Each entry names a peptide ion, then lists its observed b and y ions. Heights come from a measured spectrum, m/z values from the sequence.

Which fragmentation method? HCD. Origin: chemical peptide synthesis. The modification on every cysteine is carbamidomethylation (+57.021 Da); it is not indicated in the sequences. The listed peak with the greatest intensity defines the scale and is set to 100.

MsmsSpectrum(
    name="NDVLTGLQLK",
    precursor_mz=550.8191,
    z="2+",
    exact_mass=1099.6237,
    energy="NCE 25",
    data=[(147.113, 3.0, "y1"), (230.077, 50.0, "b2"), (260.197, 3.0, "y2"), (329.146, 68.0, "b3"), (386.750, 1.0, "y7++"), (388.255, 4.0, "y3"), (442.230, 8.0, "b4"), (501.340, 3.0, "y4"), (543.277, 4.0, "b5"), (558.361, 27.0, "y5"), (659.409, 65.0, "y6"), (772.493, 100.0, "y7"), (871.561, 35.0, "y8"), (986.588, 4.0, "y9")]
)

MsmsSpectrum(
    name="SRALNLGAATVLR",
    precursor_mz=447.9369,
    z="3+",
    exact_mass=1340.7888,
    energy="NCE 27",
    data=[(175.119, 13.0, "y1"), (244.663, 7.0, "y4++"), (271.656, 7.0, "b5++"), (280.182, 7.0, "y5++"), (288.203, 17.0, "y2"), (328.198, 8.0, "b6++"), (356.709, 13.0, "b7++"), (387.271, 34.0, "y3"), (392.227, 7.0, "b8++"), (428.262, 12.0, "b4"), (478.270, 2.0, "b10++"), (488.319, 81.0, "y4"), (542.305, 100.0, "b5"), (559.356, 89.0, "y5"), (630.393, 51.0, "y6"), (655.389, 16.0, "b6"), (687.415, 74.0, "y7"), (712.410, 53.0, "b7"), (783.447, 34.0, "b8"), (800.499, 4.0, "y8"), (854.484, 8.0, "b9")]
)

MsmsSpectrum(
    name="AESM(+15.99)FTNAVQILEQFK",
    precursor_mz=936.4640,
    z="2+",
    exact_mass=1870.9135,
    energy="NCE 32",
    data=[(147.113, 15.0, "y1"), (201.087, 27.0, "b2"), (288.119, 28.0, "b3"), (294.181, 48.0, "y2"), (422.240, 42.0, "y3"), (435.154, 21.0, "b4"), (551.282, 71.0, "y4"), (582.223, 11.0, "b5"), (664.366, 100.0, "y5"), (683.271, 6.0, "b6"), (777.451, 57.0, "y6"), (797.313, 8.0, "b7"), (868.351, 19.0, "b8"), (905.509, 78.0, "y7"), (967.419, 8.0, "b9"), (1004.578, 78.0, "y8"), (1075.615, 55.0, "y9"), (1095.478, 6.0, "b10"), (1189.658, 79.0, "y10"), (1208.562, 4.0, "b11"), (1290.705, 86.0, "y11"), (1437.774, 50.0, "y12"), (1584.809, 2.0, "y13")]
)

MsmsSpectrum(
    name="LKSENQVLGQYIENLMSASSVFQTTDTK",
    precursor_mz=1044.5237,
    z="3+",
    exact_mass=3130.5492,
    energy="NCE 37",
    data=[(147.113, 33.0, "y1"), (248.160, 69.0, "y2"), (363.187, 25.0, "y3"), (400.219, 16.0, "b7++"), (464.235, 38.0, "y4"), (565.283, 94.0, "y5"), (630.833, 19.0, "b11++"), (693.341, 39.0, "y6"), (700.362, 27.0, "b6"), (799.431, 29.0, "b7"), (840.410, 100.0, "y7"), (912.515, 35.0, "b8"), (939.478, 49.0, "y8"), (969.536, 25.0, "b9"), (1026.510, 42.0, "y9"), (1097.595, 44.0, "b10"), (1113.542, 59.0, "y10"), (1184.579, 25.0, "y11"), (1260.658, 24.0, "b11"), (1271.611, 62.0, "y12"), (1402.652, 45.0, "y13")]
)

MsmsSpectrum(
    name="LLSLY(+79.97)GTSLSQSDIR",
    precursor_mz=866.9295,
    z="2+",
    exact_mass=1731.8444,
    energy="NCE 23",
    data=[(175.119, 8.0, "y1"), (227.175, 14.0, "b2"), (288.203, 19.0, "y2"), (314.207, 13.0, "b3"), (403.230, 6.0, "y3"), (427.292, 4.0, "b4"), (490.262, 15.0, "y4"), (618.321, 12.0, "y5"), (653.787, 10.0, "y11++"), (670.321, 22.0, "b5"), (705.353, 61.0, "y6"), (710.329, 34.0, "y12++"), (727.343, 5.0, "b6"), (753.845, 100.0, "y13++"), (810.387, 16.0, "y14++"), (818.437, 23.0, "y7"), (828.390, 7.0, "b7"), (905.469, 32.0, "y8"), (915.422, 5.0, "b8"), (1006.516, 13.0, "y9"), (1028.506, 7.0, "b9"), (1063.538, 57.0, "y10"), (1115.538, 1.0, "b10"), (1243.597, 2.0, "b11"), (1306.568, 39.0, "y11"), (1330.629, 1.0, "b12"), (1419.652, 9.0, "y12"), (1445.656, 6.0, "b13"), (1506.684, 16.0, "y13")]
)

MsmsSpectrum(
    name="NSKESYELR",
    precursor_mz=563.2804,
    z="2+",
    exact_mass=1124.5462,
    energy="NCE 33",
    data=[(175.119, 13.0, "y1"), (202.082, 7.0, "b2"), (288.203, 26.0, "y2"), (330.177, 2.0, "b3"), (417.246, 5.0, "y3"), (459.220, 7.0, "b4"), (462.743, 26.0, "y7++"), (506.259, 21.0, "y8++"), (546.252, 5.0, "b5"), (580.309, 11.0, "y4"), (667.341, 60.0, "y5"), (796.384, 100.0, "y6"), (838.358, 2.0, "b7"), (924.479, 26.0, "y7"), (1011.511, 4.0, "y8")]
)